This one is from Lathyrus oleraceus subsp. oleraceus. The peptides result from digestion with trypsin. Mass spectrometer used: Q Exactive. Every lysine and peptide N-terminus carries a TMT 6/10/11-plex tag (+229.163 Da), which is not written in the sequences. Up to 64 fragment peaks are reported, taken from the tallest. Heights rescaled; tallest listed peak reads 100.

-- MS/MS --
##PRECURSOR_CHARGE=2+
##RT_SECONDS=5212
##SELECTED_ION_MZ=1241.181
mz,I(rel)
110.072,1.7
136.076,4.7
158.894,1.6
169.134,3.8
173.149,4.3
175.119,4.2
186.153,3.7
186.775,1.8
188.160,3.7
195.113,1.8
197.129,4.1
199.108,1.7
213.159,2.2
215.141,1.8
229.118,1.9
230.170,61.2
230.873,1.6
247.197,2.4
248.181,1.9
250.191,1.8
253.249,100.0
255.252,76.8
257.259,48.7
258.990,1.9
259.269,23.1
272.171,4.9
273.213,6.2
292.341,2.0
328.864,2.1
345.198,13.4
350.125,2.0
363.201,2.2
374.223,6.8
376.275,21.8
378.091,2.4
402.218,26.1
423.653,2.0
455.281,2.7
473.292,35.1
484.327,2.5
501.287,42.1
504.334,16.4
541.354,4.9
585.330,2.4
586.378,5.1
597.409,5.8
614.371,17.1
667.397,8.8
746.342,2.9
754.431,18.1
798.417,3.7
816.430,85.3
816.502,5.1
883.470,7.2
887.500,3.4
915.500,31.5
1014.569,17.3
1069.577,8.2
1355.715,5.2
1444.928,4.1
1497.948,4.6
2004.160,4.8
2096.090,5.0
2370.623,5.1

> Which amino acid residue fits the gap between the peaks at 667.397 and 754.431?
With a residue mass of 87.032, serine (S) matches the gap of 87.034.

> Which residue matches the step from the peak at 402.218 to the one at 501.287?
Difference 99.069, in line with valine (V) (residue mass 99.068).

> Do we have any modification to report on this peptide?
Nope.

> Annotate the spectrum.
376.275 -> y1, 504.334 -> y2, 667.397 -> y3, 754.431 -> y4, 883.470 -> y5, 1069.577 -> y7, 345.198 -> b1, 402.218 -> b2, 501.287 -> b3, 614.371 -> b4, 816.430 -> b6, 915.500 -> b7, 1014.569 -> b8, 798.417 -> b6-18, 374.223 -> a2, 473.292 -> a3, 586.378 -> a4, 887.500 -> a7, 213.159 -> int VL, 229.118 -> int LD, 136.076 -> Y immonium, 230.170 -> cleaved tag

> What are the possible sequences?
DGVLSDVVLGLDSVESYQK (prob. 99%)

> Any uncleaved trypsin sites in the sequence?
Count: 0.

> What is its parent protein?
Aldose 1-epimerase (KIW84_010805, A0A9D4YN18, Pisum sativum), residues 38 to 56.

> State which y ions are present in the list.
y1, y2, y3, y4, y5 and y7.